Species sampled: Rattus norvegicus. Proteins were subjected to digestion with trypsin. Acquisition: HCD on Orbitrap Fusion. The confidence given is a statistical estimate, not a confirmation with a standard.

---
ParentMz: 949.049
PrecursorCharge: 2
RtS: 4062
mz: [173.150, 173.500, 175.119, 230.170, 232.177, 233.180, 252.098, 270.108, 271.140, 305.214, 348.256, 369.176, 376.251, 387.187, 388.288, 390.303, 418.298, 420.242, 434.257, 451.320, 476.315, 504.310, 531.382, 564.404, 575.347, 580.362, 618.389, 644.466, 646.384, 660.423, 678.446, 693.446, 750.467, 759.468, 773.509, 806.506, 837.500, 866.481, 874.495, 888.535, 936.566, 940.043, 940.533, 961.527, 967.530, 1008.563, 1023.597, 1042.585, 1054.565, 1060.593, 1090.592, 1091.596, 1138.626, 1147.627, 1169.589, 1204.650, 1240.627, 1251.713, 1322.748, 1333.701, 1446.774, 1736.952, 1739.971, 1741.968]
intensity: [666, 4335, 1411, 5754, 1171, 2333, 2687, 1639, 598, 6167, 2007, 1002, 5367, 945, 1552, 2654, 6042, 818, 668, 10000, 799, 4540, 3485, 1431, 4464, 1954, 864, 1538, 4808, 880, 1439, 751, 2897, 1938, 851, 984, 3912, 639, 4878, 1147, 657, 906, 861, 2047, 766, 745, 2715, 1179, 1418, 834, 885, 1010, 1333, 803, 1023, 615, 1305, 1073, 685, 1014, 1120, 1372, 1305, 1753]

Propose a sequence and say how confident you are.
1. [+304.2071]-AQAALDSVSGLEK[+304.2071]: confident

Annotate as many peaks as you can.
271.140 int. QAA, 305.214 whole tag, 348.256 a1, 376.251 b1, 387.187 int. ALDS, 451.320 y1, 476.315 a2, 504.310 b2, 575.347 b3, 580.362 y2, 618.389 a4, 646.384 b4, 693.446 y3, 750.467 y4, 759.468 b5, 837.500 y5, 874.495 b6, 936.566 y6, 940.043 precursor-18^2, 940.533 precursor-17^2, 961.527 b7, 1023.597 y7, 1042.585 b8-18, 1060.593 b8, 1138.626 y8, 1147.627 b9, 1204.650 b10, 1251.713 y9, 1322.748 y10, 1446.774 b12
Probably mixed in: [+304.2071]-ILIEDSDQNLK[+304.2071]/2 at m/z 948.55, with 531.382 b2, 564.404 y2, 644.466 b3, 678.446 y3, 773.509 b4, 806.506 y4, 888.535 b5, 1008.563 y6, 1090.592 b7